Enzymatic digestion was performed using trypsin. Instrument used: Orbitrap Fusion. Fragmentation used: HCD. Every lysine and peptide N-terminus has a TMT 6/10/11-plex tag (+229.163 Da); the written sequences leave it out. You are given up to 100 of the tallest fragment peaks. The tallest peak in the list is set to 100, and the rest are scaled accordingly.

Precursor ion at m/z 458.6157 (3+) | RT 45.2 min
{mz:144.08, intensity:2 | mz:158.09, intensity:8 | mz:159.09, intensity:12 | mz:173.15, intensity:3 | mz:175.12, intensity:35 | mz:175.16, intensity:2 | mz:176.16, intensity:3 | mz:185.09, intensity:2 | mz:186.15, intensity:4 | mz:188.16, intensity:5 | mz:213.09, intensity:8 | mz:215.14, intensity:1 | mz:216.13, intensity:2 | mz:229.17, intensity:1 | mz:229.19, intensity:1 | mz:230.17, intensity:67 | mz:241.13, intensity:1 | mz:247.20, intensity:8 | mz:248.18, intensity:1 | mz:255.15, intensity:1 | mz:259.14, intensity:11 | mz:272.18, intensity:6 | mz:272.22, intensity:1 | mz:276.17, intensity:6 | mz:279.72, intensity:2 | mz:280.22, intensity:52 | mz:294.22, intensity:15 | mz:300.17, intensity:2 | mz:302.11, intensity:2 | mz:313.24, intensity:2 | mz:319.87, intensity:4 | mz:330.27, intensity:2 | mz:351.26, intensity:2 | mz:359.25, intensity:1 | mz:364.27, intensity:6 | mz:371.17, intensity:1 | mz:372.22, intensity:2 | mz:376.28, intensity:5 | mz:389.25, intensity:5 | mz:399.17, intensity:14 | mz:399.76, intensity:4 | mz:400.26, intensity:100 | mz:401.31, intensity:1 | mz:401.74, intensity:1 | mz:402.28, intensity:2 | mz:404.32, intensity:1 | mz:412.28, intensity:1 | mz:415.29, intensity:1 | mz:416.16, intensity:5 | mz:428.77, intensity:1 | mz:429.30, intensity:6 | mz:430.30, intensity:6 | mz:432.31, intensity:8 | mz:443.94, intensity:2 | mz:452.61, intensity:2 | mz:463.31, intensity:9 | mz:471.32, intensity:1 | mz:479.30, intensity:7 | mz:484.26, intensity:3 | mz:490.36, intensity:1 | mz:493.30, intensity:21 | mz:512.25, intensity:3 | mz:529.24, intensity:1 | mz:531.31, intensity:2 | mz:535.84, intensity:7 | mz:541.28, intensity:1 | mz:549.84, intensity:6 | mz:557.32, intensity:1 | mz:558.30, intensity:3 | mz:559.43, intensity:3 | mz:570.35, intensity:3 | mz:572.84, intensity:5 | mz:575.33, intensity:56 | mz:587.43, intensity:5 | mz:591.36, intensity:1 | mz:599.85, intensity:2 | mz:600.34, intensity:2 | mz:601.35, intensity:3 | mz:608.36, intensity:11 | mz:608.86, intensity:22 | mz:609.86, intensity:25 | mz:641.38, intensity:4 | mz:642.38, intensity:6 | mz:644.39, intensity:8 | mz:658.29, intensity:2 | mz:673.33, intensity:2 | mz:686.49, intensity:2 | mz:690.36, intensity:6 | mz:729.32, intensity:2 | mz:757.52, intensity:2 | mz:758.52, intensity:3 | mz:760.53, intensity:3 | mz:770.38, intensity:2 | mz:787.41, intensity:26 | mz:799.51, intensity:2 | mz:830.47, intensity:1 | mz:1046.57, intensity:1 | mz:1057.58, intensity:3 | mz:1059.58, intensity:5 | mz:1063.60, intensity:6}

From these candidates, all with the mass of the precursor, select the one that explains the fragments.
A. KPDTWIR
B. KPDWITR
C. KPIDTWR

Answer: B
Ion matches (b and y): 8 for A, 12 for B and 5 for C.

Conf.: secure
Explained peaks: 175.12 -> y1 | 276.17 -> y2 | 389.25 -> y3 | 575.33 -> y4 | 690.36 -> y5 | 787.41 -> y6 | 587.43 -> b1 | 294.22 -> b1++ | 799.51 -> b3 | 400.26 -> b3++ | 493.30 -> b4++ | 549.84 -> b5++ | 158.09 -> y1-NH3 | 259.14 -> y2-NH3 | 372.22 -> y3-NH3 | 557.32 -> y4-H2O | 558.30 -> y4-NH3 | 673.33 -> y5-NH3 | 770.38 -> y6-NH3 | 591.36 -> b6-H2O++ | 559.43 -> a1 | 452.61 -> p-H2O+++ | 185.09 -> int. PD-CO | 213.09 -> int. PD | 215.14 -> int. IT | 272.18 -> int. WI-CO | 300.17 -> int. WI | 302.11 -> int. DW | 399.17 -> int. PDW | 512.25 -> int. PDWI | 159.09 -> Imm-W | 230.17 -> whole tag